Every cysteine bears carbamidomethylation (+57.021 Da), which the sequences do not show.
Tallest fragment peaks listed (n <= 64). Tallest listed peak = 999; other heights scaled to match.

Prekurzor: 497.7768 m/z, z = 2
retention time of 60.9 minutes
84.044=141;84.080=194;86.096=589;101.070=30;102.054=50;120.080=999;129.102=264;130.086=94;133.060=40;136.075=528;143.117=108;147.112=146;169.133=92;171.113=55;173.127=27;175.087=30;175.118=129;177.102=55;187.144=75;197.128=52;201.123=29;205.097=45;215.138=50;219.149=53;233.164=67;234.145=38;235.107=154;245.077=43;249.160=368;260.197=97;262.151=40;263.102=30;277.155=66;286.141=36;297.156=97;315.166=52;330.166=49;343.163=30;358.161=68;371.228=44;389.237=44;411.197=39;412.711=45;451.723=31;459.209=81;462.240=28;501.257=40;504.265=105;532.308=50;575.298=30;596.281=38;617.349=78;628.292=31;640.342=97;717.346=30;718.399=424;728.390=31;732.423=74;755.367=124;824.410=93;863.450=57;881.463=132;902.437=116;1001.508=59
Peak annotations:
147.112,y1
260.197,y2
389.237,y3
504.265,y4
617.349,y5
718.399,y6
881.463,y7
277.155,b2
129.102,y1-H2O
130.086,y1-NH3
371.228,y3-H2O
863.450,y7-H2O
717.346,b6-H2O
249.160,a2
330.166,TLD internal
358.161,LDE internal
459.209,TLDE internal
84.044,imm E-H2O
84.080,imm K-NH3
86.096,imm L/I
102.054,imm E
136.075,imm Y
Top candidate: LYTLDELK
Chance of being right: 99%
Mods: none | Explained intensity: 52% | Backbone bonds with an ion: 7 of 7 | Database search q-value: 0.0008 | Protein's organism: Pisum sativum | Residues whose order the peaks leave open: none

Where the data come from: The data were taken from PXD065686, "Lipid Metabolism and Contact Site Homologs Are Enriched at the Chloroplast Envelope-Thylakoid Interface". The material is from Lathyrus oleraceus. Sample conditions: material: chloroplast membrane fraction; extract: sucrose gradient membrane fraction, in-gel tryptic digest. Proteins were digested with trypsin. The mass spectrometer used for acquisition was Orbitrap Eclipse.